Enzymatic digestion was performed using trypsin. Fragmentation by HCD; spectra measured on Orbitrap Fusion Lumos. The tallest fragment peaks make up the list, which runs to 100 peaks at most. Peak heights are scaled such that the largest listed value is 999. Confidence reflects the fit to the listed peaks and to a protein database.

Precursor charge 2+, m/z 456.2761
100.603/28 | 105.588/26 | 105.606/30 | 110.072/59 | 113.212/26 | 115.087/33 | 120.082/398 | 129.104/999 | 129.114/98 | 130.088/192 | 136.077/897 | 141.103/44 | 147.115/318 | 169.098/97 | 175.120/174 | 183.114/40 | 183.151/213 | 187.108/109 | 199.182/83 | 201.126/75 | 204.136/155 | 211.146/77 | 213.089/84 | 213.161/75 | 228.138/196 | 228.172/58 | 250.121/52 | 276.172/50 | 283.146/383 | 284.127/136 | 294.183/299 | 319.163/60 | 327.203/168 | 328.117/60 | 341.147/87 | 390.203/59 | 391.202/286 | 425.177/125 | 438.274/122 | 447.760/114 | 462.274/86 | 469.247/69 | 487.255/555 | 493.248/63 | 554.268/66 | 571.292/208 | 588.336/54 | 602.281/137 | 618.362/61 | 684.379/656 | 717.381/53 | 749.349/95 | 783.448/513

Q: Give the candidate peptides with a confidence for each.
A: KVLNYFK
How sure: secure

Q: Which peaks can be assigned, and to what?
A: imm(F) at 120.08, y1-H2O at 129.10, y1-NH3 at 130.09, imm(Y) at 136.08, y1 at 147.12, b2-NH3 at 211.15, int(VL) at 213.16, int(LN) at 228.14, b2 at 228.17, y2-H2O at 276.17, y2 at 294.18, int(VLN) at 327.20, int(LNY) at 391.20, b4-NH3 at 438.27, prec-NH3^2 at 447.76, y4-NH3 at 554.27, y4 at 571.29, b5 at 618.36, y5 at 684.38, y6 at 783.45

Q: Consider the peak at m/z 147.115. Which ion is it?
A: m/z 147.115 is due to y1, that is, the last residue (K), charge 1+.

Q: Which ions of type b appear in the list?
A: b2 and b5.